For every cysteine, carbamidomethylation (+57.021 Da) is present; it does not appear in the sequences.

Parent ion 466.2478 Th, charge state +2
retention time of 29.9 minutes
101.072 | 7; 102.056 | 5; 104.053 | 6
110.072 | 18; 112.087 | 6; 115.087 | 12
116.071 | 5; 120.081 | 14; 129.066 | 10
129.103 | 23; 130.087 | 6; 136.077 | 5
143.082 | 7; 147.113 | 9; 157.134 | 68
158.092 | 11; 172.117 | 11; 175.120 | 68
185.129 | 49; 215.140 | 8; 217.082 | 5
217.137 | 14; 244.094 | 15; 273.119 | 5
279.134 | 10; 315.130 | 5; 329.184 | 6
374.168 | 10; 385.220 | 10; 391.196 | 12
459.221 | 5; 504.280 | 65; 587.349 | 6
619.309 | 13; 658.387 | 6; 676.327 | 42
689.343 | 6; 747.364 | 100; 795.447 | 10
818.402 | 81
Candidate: IAAGDLTDR
ID confidence: highly likely, 85%
Lower-ranked matches: IAAGDITDR [less likely, 10%]
Modified residues: none | Theoretical neutral mass: 930.4771 Da | Backbone bonds with an ion: 7 of 8 | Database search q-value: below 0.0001 | Measured neutral mass: 930.481 Da
Identified fragments (best match):
101.072 → AG-CO internal
112.087 → imm(R-NH3)
115.087 → AA-CO internal
129.066 → AG internal
143.082 → AA internal
157.134 → a2
158.092 → y1-NH3
175.120 → y1
185.129 → b2
215.140 → LT internal
217.082 → TD internal
244.094 → AGD internal
273.119 → y2-NH3
315.130 → AAGD internal
374.168 → y3-NH3
391.196 → y3
504.280 → y4
619.309 → y5
676.327 → y6
747.364 → y7
818.402 → y8

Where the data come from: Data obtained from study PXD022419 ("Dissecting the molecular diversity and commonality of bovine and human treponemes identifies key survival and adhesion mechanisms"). Conditions of this sample: material: cell pellet. The digestion used trypsin. The experiment used Q Exactive as its mass spectrometer.